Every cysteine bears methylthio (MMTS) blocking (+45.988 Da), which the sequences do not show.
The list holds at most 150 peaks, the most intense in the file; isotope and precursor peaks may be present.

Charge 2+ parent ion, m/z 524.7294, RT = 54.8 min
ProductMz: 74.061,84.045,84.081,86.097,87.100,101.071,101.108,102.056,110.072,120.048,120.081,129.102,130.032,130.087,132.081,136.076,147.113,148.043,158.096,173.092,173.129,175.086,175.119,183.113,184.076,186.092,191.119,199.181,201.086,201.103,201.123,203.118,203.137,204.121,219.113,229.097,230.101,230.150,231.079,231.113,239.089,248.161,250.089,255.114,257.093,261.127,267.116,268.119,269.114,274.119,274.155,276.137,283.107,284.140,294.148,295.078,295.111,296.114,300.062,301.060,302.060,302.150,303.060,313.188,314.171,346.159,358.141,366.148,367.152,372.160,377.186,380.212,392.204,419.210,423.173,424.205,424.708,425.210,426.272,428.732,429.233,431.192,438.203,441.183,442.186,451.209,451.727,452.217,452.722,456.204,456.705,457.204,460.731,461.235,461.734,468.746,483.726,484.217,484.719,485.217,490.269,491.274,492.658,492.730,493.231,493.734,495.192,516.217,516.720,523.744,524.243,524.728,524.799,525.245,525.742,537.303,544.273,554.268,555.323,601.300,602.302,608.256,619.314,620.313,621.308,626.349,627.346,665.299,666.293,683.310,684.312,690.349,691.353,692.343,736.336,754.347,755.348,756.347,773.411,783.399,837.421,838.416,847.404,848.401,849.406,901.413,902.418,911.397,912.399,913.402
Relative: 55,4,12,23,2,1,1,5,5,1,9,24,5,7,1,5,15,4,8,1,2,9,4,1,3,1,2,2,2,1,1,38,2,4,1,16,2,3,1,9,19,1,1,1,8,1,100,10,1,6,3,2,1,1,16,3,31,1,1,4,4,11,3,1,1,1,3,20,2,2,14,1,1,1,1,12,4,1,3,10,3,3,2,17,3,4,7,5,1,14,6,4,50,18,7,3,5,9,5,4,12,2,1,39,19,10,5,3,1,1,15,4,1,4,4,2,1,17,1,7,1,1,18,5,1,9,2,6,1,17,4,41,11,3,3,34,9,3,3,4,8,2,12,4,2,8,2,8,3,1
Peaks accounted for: 147.113 y1 | 294.148 y2 | 901.413 y7 | 451.209 y7++ | 261.127 b2 | 129.102 y1-H2O | 130.087 y1-NH3 | 230.150 y2-CH4SO | 276.137 y2-H2O | 837.421 y7-CH4SO | 419.210 y7-CH4SO++ | 608.256 b5-H2O | 120.048 a1 | 492.730 precursor-CH4SO++ | 516.217 precursor-NH3++ | 524.728 precursor++ | 84.045 immonium E-H2O | 84.081 immonium K-NH3 | 86.097 immonium L/I | 101.108 immonium K | 102.056 immonium E | 120.081 immonium F | 87.100 immonium L/I isotope | 493.231 precursor-CH4SO++ isotope | 493.734 precursor-CH4SO++ 2nd isotope | 516.720 precursor-NH3++ isotope | 902.418 y7 isotope
Suggested sequence: M[Oxidation]IMSFEM[Oxidation]K (70%); M[Oxidation]IM[Oxidation]SFEMK (10%); none of these (20%)
The fragments leave the site open.
Observed mass: 1047.444 Da

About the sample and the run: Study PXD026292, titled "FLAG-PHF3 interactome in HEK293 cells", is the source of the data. Taxon: Homo sapiens. Sample conditions: strain: HEK293T; material: cells (anti-FLAG immunoprecipitate); treatment: empty vector control; time: 48 h after transfection; extract: glycine eluate, trypsin digest. Proteolytic enzyme: trypsin. Tandem mass spectra were obtained on Q Exactive by means of HCD fragmentation.